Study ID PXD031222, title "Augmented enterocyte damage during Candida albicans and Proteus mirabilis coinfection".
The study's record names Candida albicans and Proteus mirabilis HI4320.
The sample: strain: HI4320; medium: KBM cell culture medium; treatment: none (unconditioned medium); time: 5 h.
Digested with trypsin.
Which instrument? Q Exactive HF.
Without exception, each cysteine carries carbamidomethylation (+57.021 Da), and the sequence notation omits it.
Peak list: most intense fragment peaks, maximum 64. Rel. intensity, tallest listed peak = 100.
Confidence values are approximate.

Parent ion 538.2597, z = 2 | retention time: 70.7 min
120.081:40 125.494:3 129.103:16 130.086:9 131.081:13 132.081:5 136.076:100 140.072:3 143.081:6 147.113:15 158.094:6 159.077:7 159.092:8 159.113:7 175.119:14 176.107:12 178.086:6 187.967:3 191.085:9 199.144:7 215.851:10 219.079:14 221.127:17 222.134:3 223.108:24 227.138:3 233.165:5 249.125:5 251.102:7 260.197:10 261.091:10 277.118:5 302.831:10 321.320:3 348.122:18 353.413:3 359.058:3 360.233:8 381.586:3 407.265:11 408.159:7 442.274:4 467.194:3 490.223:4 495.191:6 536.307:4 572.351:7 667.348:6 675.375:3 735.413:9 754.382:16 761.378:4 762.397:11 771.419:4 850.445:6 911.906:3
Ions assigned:
- 147.113: y1
- 260.197: y2
- 407.265: y3
- 536.307: y4
- 667.348: y5
- 754.382: y6
- 159.077: b2
- 129.103: y1-18
- 130.086: y1-17
- 131.081: a2
- 191.085: int. SM-28
- 219.079: int. SM
- 223.108: int. SY-28
- 249.125: int. EF-28
- 251.102: int. SY
- 261.091: int. ME
- 277.118: int. EF
- 348.122: int. SME
- 408.159: int. MEF
- 495.191: int. SMEF
- 120.081: imm(F)
- 136.076: imm(Y)
Likeliest peptide: ASYSMEFLK (0.99)
Modified residues: none
Chemical formula: C49H74N10O15S
Error: -0.7 ppm
Share of listed intensity explained: 63%
Bond coverage: 7 of 8
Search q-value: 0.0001
Source protein: Elongation factor G (fusA, B4EYV7)
Neutral mass: 1074.505 Da
Stretches of unproven order: A1-S2